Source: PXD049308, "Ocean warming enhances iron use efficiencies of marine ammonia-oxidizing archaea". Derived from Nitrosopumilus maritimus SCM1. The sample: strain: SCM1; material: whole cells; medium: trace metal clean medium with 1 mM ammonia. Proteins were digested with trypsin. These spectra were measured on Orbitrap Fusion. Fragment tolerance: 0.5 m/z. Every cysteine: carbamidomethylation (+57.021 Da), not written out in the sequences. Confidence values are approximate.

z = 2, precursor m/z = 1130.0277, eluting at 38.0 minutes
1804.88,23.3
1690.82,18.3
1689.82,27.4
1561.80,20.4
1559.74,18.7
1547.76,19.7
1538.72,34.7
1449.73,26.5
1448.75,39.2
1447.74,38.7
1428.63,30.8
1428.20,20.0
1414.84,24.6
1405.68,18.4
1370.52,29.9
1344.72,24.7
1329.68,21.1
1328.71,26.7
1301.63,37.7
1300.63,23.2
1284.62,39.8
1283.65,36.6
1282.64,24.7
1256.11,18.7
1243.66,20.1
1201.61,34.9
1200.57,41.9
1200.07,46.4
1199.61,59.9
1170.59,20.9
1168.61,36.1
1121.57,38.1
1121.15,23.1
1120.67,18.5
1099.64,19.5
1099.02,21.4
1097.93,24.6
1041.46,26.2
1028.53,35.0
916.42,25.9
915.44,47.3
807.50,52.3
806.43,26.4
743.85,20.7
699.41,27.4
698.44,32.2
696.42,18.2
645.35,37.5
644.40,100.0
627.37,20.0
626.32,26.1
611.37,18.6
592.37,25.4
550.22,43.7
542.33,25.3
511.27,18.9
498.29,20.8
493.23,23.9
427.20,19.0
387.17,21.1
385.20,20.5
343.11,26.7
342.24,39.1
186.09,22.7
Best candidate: GQLNDGQVFGCEFYPATDLK [90%]
Error: +4.2 ppm
Share of listed intensity explained: 25%
Bonds covered: 6 of 19
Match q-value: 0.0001
Observed mass: 2258.041 Da
Order taken from the database: G1-Q2, L3-V8, C11-F13, P15-K20
Interpreted peaks: b2 = 186.09, a4 = 385.20, b5-NH3 = 511.27, y6-H2O = 626.32, y6 = 644.40, y6+i = 645.35, b7-NH3 = 696.42, y7 = 807.50, parent-H2O²⁺ = 1121.15, y10 = 1243.66, y11-H2O = 1282.64, y11 = 1300.63, y12 = 1447.74, y12+i = 1448.75